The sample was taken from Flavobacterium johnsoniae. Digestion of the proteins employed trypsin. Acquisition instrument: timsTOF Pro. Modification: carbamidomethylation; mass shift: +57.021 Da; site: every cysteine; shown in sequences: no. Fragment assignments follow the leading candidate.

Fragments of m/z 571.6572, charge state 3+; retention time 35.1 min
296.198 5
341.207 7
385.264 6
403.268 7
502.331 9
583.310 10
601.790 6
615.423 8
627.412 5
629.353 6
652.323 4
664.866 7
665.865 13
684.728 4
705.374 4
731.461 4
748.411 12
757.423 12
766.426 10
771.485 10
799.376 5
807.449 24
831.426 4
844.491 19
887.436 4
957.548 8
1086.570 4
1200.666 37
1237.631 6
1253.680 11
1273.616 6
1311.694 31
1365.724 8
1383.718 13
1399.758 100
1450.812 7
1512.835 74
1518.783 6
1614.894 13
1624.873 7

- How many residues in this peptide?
  Residue count: 15.

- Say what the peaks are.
  - 296.198: b3-H2O
- 403.268: y3
- 502.331: y4
- 615.423: y5
- 664.866: y11 2+
- 748.411: y13-NH3 2+
- 807.449: y14 2+
- 844.491: y7
- 1200.666: y10
- 1311.694: y11-NH3
- 1399.758: y12
- 1512.835: y13

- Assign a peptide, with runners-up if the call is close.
  VTLAQNELNDLVQKK - confident, 99%

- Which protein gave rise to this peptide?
  Outer membrane protein beta-barrel domain-containing protein (Fjoh_1789, A5FIZ8), residues 87 to 101.

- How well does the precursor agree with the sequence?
  The expected m/z is 571.6562, making the error +1.7 ppm.

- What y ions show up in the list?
  y3, y4, y5, y7, y10, y11, y12, y13 and y14.

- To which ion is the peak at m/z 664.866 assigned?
  Identity of m/z 664.866: y11 2+ - the last 11 residues (QNELNDLVQKK), charge 2+.